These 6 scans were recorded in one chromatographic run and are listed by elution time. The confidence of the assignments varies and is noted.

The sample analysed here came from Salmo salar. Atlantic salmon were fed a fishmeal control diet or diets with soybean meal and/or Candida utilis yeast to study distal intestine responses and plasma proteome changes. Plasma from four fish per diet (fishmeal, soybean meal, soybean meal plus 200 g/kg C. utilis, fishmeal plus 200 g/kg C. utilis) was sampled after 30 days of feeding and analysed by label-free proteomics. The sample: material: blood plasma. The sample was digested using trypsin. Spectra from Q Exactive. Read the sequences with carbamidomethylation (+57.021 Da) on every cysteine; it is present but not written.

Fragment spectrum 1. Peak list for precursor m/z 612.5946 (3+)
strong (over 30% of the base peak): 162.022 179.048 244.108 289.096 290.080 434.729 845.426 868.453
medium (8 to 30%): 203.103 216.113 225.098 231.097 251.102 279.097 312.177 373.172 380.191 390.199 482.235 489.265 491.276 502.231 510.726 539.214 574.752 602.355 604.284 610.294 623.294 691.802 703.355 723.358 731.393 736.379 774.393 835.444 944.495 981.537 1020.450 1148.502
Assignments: y1 +C (179.048); b2 +SH (225.098); b4 +KE (482.235); b8 (1020.450); b8^2 (510.726); b12^2 (691.802); y2-H2O (289.096); y2-NH3 (290.080); int(PYYD) (539.214)
Proposed peptide: SHKEPYYDYAGAFQC
Reliability: 90%
Not ruled out: n/a
Mods: only the fixed ones
Elemental formula: C83H110N20O26S
Precursor error: -0.1 ppm
Precursor neutral mass: 1834.762 Da
Residues whose order the peaks leave open: S1-H2, K3-E4, P5-D8, Y9-A12, F13-Q14

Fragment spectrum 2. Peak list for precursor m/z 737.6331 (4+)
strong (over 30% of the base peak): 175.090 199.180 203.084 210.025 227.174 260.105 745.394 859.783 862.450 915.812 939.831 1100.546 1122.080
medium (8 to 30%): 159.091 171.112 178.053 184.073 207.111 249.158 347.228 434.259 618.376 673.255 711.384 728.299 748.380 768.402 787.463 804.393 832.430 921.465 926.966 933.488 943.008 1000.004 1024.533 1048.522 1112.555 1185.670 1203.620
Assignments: y3 +SIK (347.228); y4 +S (434.259); y6 +AI (618.376); y8 +DE (862.450); y17^2 (943.008); y18^2 +Y (1024.533); y25^3 (915.812); b2 +MA (203.084); b3 +G (260.105); a2 (175.090)
Proposed peptide: MAGLGLYGHYVRPHVGTYLDEAISSIK
Reliability: 40%
Not ruled out: n/a
Precursor neutral mass: 2946.503 Da

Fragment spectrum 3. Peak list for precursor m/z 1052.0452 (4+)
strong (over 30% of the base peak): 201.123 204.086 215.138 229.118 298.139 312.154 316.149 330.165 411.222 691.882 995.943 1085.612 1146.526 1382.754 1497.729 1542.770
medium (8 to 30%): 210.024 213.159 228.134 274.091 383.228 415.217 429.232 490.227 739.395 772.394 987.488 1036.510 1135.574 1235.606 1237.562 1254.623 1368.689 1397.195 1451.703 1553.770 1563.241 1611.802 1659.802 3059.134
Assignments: y10 (1085.612); y13 +PAE (1382.754); y13^2 (691.882); y14 +C (1542.770); y23^2 (1254.623); y28^2 (1497.729); y30^2 +VE (1611.802); b2 +ID (229.118); b3 +T (330.165); b4 +V (429.232); y29-NH3^2 (1553.770); y31-NH3^2 (1659.802); b3-H2O (312.154); b4-H2O (411.222); b7-H2O (739.395); b27-H2O^2 (1451.703); a2 (201.123); int(LV) (213.159); int(TL) (215.138); int(VQ) (228.134); int(PAE) (298.139); int(DTV) (316.149); int(DTVV) (415.217)
Proposed peptide: IDTVVQTLLVEAEGTQETVSHN(+0.98)ALLCPAEGPVEKDISLK
Reliability: 35%
Not ruled out: IDTVVQTLLVEAEGTQETVSHNALLCPAEGPVEKDISLK at M+1 (10%)
Either deamidation, or the instrument picked a heavier isotope.
Precursor neutral mass: 4204.152 Da

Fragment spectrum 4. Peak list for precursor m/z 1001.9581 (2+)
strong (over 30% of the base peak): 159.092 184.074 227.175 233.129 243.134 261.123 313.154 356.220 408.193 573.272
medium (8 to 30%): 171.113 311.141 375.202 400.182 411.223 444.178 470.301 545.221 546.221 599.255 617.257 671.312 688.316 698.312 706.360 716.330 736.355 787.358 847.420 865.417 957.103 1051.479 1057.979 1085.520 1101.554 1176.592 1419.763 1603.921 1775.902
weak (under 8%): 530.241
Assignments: y2 +FF (313.154); y4 +PY (573.272); b2 +GL (171.113); b5 +EMD (546.221); b6 +A (617.257); b7 +V (716.330); b8 +A (787.358); b6-H2O (599.255); b7-H2O (698.312); int(PYF) (408.193)
Proposed peptide: GLEMDAVAVTEEGQPYFF
Reliability: 90%
Not ruled out: n/a
Mods: none
Elemental formula: C91H131N19O30S
Precursor error: -0.7 ppm
Taxon: Salmo salar
Precursor neutral mass: 2001.902 Da
Residues whose order the peaks leave open: G1-L2, E3-D5, V9-Q14, P15-Y16

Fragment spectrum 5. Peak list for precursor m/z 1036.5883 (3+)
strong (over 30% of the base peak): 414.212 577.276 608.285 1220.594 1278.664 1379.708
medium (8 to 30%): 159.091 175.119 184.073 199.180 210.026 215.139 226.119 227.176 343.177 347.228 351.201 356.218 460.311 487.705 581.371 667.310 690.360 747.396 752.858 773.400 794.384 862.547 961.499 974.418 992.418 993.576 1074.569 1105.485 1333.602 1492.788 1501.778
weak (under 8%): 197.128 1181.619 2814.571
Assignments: y3 +FGK (351.201); y5 +PC (608.285); y7 +SV (794.384); y11 (1220.594); y14 +PAI (1501.778); b2 +LL (227.176); b3 +E (356.218); a2 (199.180)
Proposed peptide: LLEITTLQIPEIKLPAIPSEISVPCFGK at M+1
Reliability: 90%
Not ruled out: n/a
Mods: only the fixed ones
Elemental formula: C144H240N32O41S
Taxon: Salmo salar
Precursor neutral mass: 3106.743 Da (M+1 peak)
Residues whose order the peaks leave open: I4-L14, P15-I17, P18-I21, S22-V23, P24-C25, F26-K28

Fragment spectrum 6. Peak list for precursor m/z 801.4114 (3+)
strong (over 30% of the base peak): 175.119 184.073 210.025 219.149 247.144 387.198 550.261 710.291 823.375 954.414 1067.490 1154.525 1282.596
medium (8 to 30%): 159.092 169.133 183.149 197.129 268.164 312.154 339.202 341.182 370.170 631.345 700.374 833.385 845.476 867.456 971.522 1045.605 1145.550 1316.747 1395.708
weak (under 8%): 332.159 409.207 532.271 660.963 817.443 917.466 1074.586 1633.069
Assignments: y1 +R (175.119); y3 +PD (387.198); y4 +Y (550.261); y5 +C (710.291); y6 +L (823.375); b2 +VF (247.144); b5 +LDG (532.271); b6 +V (631.345); b8 +SV (817.443); y3-NH3 (370.170); b10-H2O (971.522); a2 (219.149)
Proposed peptide: VFLDGVSVATLQSLM(+15.99)LCYPDR at M+2
Reliability: 90%
Not ruled out: n/a
Mods: oxidation on M15
Elemental formula: C106H170N26O33S2
Precursor neutral mass: 2401.212 Da (M+2 peak)
Residues whose order the peaks leave open: V1-F2, L3-G5, S7-V8, A9-M15, P19-D20